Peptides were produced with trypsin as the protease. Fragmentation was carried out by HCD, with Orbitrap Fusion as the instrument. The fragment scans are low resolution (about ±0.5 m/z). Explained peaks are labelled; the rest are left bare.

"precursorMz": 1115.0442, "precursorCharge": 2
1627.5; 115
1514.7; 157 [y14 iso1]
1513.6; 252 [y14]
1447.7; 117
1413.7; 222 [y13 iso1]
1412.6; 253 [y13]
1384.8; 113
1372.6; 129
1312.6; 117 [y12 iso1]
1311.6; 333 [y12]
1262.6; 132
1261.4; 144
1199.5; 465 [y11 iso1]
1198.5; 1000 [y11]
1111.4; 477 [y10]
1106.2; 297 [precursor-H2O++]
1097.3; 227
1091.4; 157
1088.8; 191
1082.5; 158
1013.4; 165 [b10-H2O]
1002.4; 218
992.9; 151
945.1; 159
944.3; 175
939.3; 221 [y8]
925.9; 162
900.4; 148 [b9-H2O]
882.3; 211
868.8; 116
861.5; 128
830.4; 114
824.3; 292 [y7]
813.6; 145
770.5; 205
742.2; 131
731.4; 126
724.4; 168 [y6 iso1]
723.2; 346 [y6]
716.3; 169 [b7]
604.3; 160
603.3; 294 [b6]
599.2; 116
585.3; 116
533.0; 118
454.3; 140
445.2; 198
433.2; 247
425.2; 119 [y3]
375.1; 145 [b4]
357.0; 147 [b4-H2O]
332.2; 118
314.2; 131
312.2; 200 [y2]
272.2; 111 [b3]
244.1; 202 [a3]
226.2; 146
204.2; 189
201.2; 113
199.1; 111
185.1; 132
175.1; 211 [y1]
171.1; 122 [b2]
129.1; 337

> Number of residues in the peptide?
21 residues long.

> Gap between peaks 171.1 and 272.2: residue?
Gap 101.1: threonine (T), residue mass 101.0.

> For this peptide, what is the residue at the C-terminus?
It is arginine (R).

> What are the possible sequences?
AVTCIDLTTLSGDDTPSNIHR (prob. 99%)

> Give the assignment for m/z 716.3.
Peak at m/z 716.3, assigned b7: the first 7 residues (AVTCIDL), charge 1+.